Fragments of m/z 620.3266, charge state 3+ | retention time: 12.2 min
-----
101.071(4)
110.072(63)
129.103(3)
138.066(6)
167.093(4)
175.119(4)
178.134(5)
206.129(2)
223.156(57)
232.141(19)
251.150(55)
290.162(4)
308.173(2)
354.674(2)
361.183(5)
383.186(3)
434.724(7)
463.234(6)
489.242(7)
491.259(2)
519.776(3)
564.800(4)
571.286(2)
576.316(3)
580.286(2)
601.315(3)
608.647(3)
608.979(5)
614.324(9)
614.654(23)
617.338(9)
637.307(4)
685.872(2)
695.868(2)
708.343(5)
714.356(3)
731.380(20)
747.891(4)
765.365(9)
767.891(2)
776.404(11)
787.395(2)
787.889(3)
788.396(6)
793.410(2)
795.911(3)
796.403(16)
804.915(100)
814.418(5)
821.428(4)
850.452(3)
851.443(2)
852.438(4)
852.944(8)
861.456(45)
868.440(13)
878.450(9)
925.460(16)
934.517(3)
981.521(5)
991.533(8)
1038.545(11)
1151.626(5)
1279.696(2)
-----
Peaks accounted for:
y1+: 175.119
y2+: 232.141
y3+: 361.183
y4+: 489.242
y5+: 617.338
y6+: 731.380
y7+: 925.460
y7++: 463.234
y8+: 1038.545
y8++: 519.776
y9+: 1151.626
y9++: 576.316
y10+: 1279.696
y12++: 747.891
y13++: 776.404
y14++: 804.915
y15++: 861.456
b2+: 251.150
b3+: 308.173
b6+: 580.286
b7+: 708.343
b7++: 354.674
b8+: 821.428
b9+: 934.517
b10++: 564.800
b12++: 685.872
b14++: 814.418
y6-NH3+: 714.356
y11-NH3++: 695.868
y13-NH3++: 767.891
y14-H2O++: 795.911
y14-NH3++: 796.403
y15-NH3++: 852.944
b3-H2O+: 290.162
a2+: 223.156
precursor-H2O+++: 614.324
precursor-NH3+++: 614.654
imm. Q: 101.071
imm. H: 110.072
Best match: HLGGSQQLLH[Carbamidomethyl]NKQEGR
P(correct): 0.70
Runners-up: none
Measured neutral mass: 1857.958 Da

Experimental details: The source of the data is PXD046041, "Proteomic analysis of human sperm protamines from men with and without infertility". The sample is from Homo sapiens. The study assesses protamine isoforms and post-translational modifications in human sperm to find how they differ in infertile men with reduced sperm motility or low sperm count. Sperm from fertile normozoospermic men, infertile asthenozoospermic men and infertile oligoasthenoteratozoospermic men were analysed by top-down and bottom-up LC-MS. These bottom-up runs digest gel-isolated protamine bands with trypsin, chymotrypsin or elastase. Protease used: trypsin. Analysis was carried out on Orbitrap Fusion Lumos.